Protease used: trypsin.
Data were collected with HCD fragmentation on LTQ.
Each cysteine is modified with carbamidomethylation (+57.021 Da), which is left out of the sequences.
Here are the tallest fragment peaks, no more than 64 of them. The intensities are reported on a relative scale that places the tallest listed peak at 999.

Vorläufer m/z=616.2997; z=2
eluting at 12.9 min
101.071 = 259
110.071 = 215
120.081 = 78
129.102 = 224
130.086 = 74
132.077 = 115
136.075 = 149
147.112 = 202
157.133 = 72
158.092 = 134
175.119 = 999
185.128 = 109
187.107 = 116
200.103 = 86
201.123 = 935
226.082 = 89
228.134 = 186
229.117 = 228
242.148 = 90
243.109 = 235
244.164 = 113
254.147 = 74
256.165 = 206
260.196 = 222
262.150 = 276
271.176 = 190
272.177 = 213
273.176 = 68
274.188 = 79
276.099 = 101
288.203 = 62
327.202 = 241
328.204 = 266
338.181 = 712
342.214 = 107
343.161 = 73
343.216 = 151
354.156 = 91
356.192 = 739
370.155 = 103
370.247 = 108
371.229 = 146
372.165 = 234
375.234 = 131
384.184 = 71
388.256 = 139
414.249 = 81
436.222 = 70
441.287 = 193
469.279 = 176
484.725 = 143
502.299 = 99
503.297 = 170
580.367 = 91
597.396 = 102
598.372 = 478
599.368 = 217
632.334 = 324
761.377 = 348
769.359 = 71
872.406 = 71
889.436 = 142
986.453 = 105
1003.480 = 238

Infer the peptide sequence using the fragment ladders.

Charge 2+ and m/z 616.2997 put the neutral mass of the precursor at 1230.585 Da.

From the C-terminus, the y series, with water plus one proton (19.018) as its origin:
y1 175.119: +156.101 = R
y2 262.150: +87.031 = S
y3 375.234: +113.084 = L/I
y4 503.297: +128.063 = Q
y5 632.334: +129.037 = E
y6 761.377: +129.043 = E
y7 889.436: +128.059 = Q
y8 1003.480: +114.044 = N
Gap between the last y ion and the whole peptide (MH+): 228.11 = possibly D + L/I, or E + V, or M + P (order not shown)

We read the b series from the N-terminus, starting from a proton (1.007):
b2 229.117: +228.110 = possibly D + L/I, or E + V, or M + P (order not shown)
b3 343.161: +114.044 = N

Partial sequence: <228.110>NQEEQLSR. I and L are not distinguished.

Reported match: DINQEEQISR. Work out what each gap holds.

Gap 228.110 -> DI (228.111)
The peptide's calculated mass is 1230.584 Da.

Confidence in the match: 0.99
Ion assignments:
175.119	y1 +R
262.150	y2 +S
375.234	y3 +I
503.297	y4 +Q
632.334	y5 +E
761.377	y6 +E
889.436	y7 +Q
1003.480	y8 +N
229.117	b2 +DI
343.161	b3 +N
158.092	y1-NH3
872.406	y7-NH3
986.453	y8-NH3
201.123	a2
356.192	internal INQ
101.071	Imm-Q